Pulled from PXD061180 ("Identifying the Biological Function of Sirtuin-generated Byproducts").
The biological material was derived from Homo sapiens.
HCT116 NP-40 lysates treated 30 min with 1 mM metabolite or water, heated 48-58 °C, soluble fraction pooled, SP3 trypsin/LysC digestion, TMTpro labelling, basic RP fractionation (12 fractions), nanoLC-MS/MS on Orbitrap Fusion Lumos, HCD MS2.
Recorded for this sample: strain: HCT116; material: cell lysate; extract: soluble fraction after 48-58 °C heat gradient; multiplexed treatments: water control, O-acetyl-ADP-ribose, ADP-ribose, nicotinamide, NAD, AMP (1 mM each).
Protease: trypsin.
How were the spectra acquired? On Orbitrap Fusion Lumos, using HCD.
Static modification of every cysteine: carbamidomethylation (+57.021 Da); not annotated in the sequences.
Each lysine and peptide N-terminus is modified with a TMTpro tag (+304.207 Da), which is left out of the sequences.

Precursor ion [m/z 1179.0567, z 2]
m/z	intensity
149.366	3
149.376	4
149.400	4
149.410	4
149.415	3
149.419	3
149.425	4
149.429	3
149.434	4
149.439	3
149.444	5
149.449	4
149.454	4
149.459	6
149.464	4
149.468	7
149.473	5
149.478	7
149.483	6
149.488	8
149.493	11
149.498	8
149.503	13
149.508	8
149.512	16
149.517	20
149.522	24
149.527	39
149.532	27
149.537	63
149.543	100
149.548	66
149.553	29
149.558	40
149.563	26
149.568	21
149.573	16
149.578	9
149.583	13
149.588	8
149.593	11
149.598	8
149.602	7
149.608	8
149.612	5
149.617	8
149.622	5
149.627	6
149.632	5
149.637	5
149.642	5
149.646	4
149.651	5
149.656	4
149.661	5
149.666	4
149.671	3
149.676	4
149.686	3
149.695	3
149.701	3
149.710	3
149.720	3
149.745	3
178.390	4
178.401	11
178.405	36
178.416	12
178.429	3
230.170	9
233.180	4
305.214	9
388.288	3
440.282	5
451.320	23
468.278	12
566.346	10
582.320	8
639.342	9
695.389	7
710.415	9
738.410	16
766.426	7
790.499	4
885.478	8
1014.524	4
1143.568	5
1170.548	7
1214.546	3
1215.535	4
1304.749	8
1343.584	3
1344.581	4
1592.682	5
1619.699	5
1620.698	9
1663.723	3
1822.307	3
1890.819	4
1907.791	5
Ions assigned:
- 451.320: y1
- 566.346: y2
- 695.389: y3
- 766.426: y4
- 1214.546: y7
- 1343.584: y8
- 1619.699: y10
- 468.278: b1
- 582.320: b2
- 639.342: b3
- 738.410: b4
- 885.478: b5
- 1014.524: b6
- 1143.568: b7
- 440.282: a1
- 710.415: a4
- 1170.548: p-NH3²⁺
- 305.214: tag ion
- 1344.581: y8 isotope
- 1620.698: y10 isotope
Rank 1: YNGVFQ(deam)ECCQAEDK, probability 90%
Matched intensity: 15%
Backbone bonds with an ion: 11 of 13
From protein: Albumin (ALB, P02769)
Taxon: Bos taurus
Observed mass: 2356.099 Da